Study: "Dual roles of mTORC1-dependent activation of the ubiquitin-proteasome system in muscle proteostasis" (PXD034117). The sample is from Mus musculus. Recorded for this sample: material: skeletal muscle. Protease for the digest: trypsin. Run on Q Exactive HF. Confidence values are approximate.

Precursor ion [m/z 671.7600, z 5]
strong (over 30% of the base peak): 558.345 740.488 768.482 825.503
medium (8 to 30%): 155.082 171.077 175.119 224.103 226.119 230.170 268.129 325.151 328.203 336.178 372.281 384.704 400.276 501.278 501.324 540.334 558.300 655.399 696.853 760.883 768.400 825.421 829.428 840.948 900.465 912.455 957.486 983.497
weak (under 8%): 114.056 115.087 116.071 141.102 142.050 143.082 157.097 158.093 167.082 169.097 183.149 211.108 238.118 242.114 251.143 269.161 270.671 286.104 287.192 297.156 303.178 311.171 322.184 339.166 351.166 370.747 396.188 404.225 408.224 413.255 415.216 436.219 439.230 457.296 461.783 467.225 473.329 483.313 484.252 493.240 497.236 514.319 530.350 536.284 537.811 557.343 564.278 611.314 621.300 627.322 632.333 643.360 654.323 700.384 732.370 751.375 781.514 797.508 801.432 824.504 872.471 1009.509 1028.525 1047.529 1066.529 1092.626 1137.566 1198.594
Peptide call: [+229.1629]-GLTGPIGPPGPAGANGEK[+229.1629]GEVGPPGPSGSTGAR (confidence 90%)
Molecular formula: C139[13C]8H238N40[15N]2O47
Explained intensity: 49%
Backbone bonds with an ion: 12 of 32
Residues the ladder does not order: P8-G22, P23-G25, P26-S29, G31-A32
Identified fragments: y1-NH3 (158.093), y1 (175.119), int(GPS-H2O) (224.103), int(GPA) (226.119), whole tag (230.170), int(GPS) (242.114), b1 (287.192), int(PAGA) (297.156), y3 (303.178), int(PGPS) (339.166), a2 (372.281), int(PGPSG) (396.188), b2 (400.276), y4 (404.225), int(PPGPS) (436.219), a3 (473.329), b3-H2O (483.313), int(PPGPSG) (493.240), b3 (501.324), a4 (530.350), b4-H2O (540.334), b4 (558.345), y15-H2O(2+) (654.323), b5 (655.399), y8 (732.370), a6 (740.488), b6 (768.482), a7 (797.508), b7 (825.503), y11 (983.497), y21-NH3(2+) (1047.529)